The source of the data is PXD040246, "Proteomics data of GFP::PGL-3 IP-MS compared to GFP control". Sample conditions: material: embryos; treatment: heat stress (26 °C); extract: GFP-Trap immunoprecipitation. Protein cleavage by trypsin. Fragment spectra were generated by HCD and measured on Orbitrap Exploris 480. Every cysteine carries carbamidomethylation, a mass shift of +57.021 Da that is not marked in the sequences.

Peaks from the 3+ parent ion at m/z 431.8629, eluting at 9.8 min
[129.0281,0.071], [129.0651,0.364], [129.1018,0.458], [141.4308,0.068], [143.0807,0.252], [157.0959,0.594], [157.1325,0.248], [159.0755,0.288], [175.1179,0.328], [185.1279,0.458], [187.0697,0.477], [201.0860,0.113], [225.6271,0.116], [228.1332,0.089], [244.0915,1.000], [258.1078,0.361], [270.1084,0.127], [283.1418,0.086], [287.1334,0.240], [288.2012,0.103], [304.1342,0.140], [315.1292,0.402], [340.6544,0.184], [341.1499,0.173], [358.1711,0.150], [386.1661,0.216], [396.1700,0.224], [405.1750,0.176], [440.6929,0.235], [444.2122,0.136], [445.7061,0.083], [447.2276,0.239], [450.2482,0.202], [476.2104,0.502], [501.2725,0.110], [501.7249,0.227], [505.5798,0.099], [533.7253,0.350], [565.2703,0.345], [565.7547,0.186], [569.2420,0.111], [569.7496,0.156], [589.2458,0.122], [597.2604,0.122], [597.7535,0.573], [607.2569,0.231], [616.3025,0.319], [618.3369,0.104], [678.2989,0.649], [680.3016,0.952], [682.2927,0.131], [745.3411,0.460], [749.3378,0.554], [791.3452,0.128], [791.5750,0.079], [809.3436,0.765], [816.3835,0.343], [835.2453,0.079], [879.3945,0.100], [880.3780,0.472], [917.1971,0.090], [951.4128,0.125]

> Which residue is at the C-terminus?
That is arginine (R).

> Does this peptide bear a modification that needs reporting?
Yes, modified as follows: deamidation on N8 and oxidation on M10.

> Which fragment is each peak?
175.1179 (y1), 450.2482 (y3), 225.6271 (y3^2), 565.2703 (y4), 283.1418 (y4^2), 680.3016 (y5), 340.6544 (y5^2), 809.3436 (y6), 405.1750 (y6^2), 880.3780 (y7), 440.6929 (y7^2), 951.4128 (y8), 476.2104 (y8^2), 533.7253 (y9^2), 569.2420 (y10^2), 597.7535 (y11^2), 157.0959 (b2), 228.1332 (b3), 501.2725 (y4-64), 616.3025 (y5-64), 745.3411 (y6-64), 396.1700 (y6-18^2), 816.3835 (y7-64), 444.2122 (y8-64^2), 501.7249 (y9-64^2), 565.7547 (y11-64^2), 589.2458 (y11-17^2), 129.1018 (a2), 129.0651 (internal-GA), 143.0807 (internal-AA), 159.0755 (internal-AD-28), 187.0697 (internal-AD), 201.0860 (internal-AE), 244.0915 (internal-GAD), 258.1078 (internal-ADA), 315.1292 (internal-GADA)

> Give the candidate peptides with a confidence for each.
VGADAAEN[Deamidated]DM[Oxidation]KR
Confidence: very strong

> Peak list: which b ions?
b2 and b3.